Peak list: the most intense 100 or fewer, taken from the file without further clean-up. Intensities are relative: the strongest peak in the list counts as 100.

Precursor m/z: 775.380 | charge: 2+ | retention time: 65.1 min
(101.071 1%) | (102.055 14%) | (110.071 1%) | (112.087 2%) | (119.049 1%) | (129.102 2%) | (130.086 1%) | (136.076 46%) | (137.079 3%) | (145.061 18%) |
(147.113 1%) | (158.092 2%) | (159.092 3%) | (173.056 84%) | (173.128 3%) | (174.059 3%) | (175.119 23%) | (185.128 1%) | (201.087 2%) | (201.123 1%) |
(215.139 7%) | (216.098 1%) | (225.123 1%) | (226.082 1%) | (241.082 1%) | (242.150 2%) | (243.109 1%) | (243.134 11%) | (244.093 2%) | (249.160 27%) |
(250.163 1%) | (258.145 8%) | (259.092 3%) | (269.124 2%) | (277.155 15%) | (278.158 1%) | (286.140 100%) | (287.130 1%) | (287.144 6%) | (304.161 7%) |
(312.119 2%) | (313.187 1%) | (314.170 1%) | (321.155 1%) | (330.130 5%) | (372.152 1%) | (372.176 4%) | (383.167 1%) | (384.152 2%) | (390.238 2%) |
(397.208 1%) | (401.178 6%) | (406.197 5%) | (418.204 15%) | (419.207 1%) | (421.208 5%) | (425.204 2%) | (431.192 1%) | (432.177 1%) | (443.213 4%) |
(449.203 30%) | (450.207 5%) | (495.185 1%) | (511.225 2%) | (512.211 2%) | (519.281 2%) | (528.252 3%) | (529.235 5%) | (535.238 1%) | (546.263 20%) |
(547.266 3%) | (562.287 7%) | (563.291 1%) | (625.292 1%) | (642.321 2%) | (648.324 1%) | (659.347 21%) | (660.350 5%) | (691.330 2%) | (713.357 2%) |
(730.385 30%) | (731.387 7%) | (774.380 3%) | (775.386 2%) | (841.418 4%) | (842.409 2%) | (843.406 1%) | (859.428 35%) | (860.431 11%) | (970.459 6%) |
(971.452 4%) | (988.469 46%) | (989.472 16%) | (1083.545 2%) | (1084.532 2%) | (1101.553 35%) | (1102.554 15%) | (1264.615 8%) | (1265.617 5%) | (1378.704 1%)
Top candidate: (+43.01)-ELYLEEALQNER
Match probability: 0.99
Modifications: carbamylation on the N-terminus; Backbone bonds with an ion: 11 of 11; Protein match: Ethylmalonyl-CoA decarboxylase (ECHDC1, Q9NTX5); Location: 272-283; Measured neutral mass: 1548.745 Da
Peak assignments: 175.119 y(1) | 304.161 y(2) | 418.204 y(3) | 546.263 y(4) | 659.347 y(5) | 730.385 y(6) | 859.428 y(7) | 988.469 y(8) | 1101.553 y(9) | 1264.615 y(10) | 173.056 b(1) | 286.140 b(2) | 449.203 b(3) | 562.287 b(4) | 691.330 b(5) | 158.092 y(1)-NH3 | 401.178 y(3)-NH3 | 528.252 y(4)-H2O | 529.235 y(4)-NH3 | 642.321 y(5)-NH3 | 713.357 y(6)-NH3 | 841.418 y(7)-H2O | 970.459 y(8)-H2O | 1083.545 y(9)-H2O | 1084.532 y(9)-NH3 | 431.192 b(3)-H2O | 145.061 a(1) | 258.145 a(2) | 421.208 a(3) | 185.128 int(AL) | 201.087 int(EA) | 215.139 int(LE-CO) | 216.098 int(NE-CO) | 225.123 int(LE-H2O) | 226.082 int(NE-H2O) | 241.082 int(EE-H2O) | 242.150 int(LQ) | 243.109 int(QN) | 243.134 int(LE) | 244.093 int(NE) | 249.160 int(LY-CO) | 259.092 int(EE) | 277.155 int(LY) | 312.119 int(EEA-H2O) | 313.187 int(ALQ) | 314.170 int(EAL) | 330.130 int(EEA) | 372.152 int(QNE) | 372.176 int(LEE) | 390.238 int(LYL) | 406.197 int(YLE) | 443.213 int(LEEA) | 519.281 int(LYLE) | 535.238 int(YLEE) | 101.071 imm. Q | 102.055 imm. E | 112.087 imm. R-NH3 | 136.076 imm. Y | 137.079 imm. Y 13C | 174.059 b(1) 13C | 250.163 int(LY-CO) 13C | 278.158 int(LY) 13C | 287.144 b(2) 13C | 419.207 y(3) 13C | 450.207 b(3) 13C | 547.266 y(4) 13C | 563.291 b(4) 13C | 660.350 y(5) 13C | 731.387 y(6) 13C | 860.431 y(7) 13C | 989.472 y(8) 13C | 1102.554 y(9) 13C | 1265.617 y(10) 13C

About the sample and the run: The specimen is from Homo sapiens. Experimental condition: clinical group: histologically normal; time: adult; material: CD4+ T cells; extract: basic reversed-phase peptide fractionation; method: basic reversed-phase fractionation, LTQ Orbitrap Velos; fraction: 20. Digestion was done with trypsin. Fragmentation was done with HCD.